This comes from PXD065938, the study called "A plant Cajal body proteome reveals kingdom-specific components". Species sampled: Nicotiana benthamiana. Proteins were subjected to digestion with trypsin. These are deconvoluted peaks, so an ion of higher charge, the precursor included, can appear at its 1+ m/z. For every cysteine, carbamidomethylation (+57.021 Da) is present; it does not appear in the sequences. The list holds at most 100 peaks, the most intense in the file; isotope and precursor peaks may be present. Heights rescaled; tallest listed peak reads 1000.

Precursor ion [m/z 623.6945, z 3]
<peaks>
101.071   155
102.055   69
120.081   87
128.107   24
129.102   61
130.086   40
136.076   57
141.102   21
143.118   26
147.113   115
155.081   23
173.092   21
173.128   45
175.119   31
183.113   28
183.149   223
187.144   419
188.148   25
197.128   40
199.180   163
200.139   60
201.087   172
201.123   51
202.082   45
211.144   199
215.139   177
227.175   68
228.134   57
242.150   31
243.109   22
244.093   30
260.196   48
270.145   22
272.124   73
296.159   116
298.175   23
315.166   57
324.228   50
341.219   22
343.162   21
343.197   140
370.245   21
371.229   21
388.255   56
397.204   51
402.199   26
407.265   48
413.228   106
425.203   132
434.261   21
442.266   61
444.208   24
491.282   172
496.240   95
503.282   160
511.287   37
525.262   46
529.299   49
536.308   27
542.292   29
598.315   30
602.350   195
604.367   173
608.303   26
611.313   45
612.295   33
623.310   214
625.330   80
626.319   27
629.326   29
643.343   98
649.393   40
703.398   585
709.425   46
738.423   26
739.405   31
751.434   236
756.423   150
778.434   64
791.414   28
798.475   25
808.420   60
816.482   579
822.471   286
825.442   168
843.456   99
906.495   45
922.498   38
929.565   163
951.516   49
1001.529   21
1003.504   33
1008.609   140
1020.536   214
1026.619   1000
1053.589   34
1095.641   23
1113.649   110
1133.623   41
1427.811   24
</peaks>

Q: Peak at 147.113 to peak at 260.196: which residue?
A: A residue mass of 113.084, that of leucine or isoleucine (L/I), matches the observed gap of 113.083.

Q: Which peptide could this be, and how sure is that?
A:
1. TLQVSNLSPLLTVDQLK [0.99]

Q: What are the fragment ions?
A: 147.113 [y1+], 260.196 [y2+], 388.255 [y3+], 503.282 [y4+], 602.350 [y5+], 703.398 [y6+], 816.482 [y7+], 929.565 [y8+], 1026.619 [y9+], 1113.649 [y10+], 1427.811 [y13+], 215.139 [b2+], 343.197 [b3+], 442.266 [b4+], 529.299 [b5+], 643.343 [b6+], 756.423 [b7+], 843.456 [b8+], 1053.589 [b10+], 129.102 [y1-H2O+], 130.086 [y1-NH3+], 370.245 [y3-H2O+], 371.229 [y3-NH3+], 798.475 [y7-H2O+], 1008.609 [y9-H2O+], 1095.641 [y10-H2O+], 197.128 [b2-H2O+], 511.287 [b5-H2O+], 625.330 [b6-H2O+], 626.319 [b6-NH3+], 739.405 [b7-NH3+], 825.442 [b8-H2O+], 922.498 [b9-H2O+], 187.144 [a2+], 173.128 [internal LS-CO], 183.113 [internal LS-H2O], 183.149 [internal PL-CO], 199.180 [internal LL-CO], 200.139 [internal QV-CO], 201.123 [internal LS], 202.082 [internal SN], 211.144 [internal PL], 227.175 [internal LL], 228.134 [internal QV], 242.150 [internal LQ], 244.093 [internal DQ], 298.175 [internal LSP], 315.166 [internal QVS], 324.228 [internal PLL], 341.219 [internal LQV], 343.162 [internal VDQ], 402.199 [internal SNLS], 444.208 [internal TVDQ], 101.071 [immonium Q], 188.148 [a2+ isotope]

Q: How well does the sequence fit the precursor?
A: The mass error is -0.1 ppm, as the calculated m/z is 623.6946.

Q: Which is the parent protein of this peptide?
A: Serine/arginine repetitive matrix protein 2 (LOC104225048, A0A1U7W500, Nicotiana sylvestris), residues 348 to 364; it is shared, with other genes numbering 2.

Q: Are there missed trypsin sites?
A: Missed sites: 0.